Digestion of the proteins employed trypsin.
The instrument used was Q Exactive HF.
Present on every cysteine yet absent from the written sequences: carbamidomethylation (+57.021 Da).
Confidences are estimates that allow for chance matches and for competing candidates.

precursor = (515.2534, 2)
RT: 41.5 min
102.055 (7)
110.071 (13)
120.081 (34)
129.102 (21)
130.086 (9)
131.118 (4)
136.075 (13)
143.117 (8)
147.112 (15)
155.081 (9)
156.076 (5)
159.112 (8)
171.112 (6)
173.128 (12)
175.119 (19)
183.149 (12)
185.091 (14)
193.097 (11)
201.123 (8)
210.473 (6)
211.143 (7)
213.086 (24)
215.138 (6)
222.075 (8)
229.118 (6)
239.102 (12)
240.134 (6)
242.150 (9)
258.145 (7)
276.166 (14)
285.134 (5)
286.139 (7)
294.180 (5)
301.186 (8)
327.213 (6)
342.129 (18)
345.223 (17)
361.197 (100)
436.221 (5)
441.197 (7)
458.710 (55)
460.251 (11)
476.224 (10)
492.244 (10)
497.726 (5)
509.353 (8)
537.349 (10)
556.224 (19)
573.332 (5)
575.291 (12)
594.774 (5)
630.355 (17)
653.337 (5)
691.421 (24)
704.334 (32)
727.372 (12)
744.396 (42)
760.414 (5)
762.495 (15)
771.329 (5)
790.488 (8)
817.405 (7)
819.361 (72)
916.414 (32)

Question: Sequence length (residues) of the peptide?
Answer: 8 residues.

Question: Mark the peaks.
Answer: 175.119 y1, 361.197 y2, 476.224 y3, 575.291 y4, 704.334 y5, 819.361 y6, 916.414 y7, 458.710 y7²⁺, 211.143 b2, 183.149 a2, 342.129 internal PDE, 441.197 internal PDEV, 556.224 internal PDEVD, 102.055 immonium E

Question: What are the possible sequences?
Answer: LPDEVDWR
Est. probability: 0.99

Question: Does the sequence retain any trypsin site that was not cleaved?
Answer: No site was missed.

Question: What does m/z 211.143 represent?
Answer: At m/z 211.143: b2, corresponding to the first 2 residues (LP), charge 1+.

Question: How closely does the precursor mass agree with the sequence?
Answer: Theoretical m/z 515.2536; mass error -0.4 ppm.

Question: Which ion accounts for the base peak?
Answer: m/z 361.197 corresponds to y2, i.e. the last 2 residues (WR), charge 1+.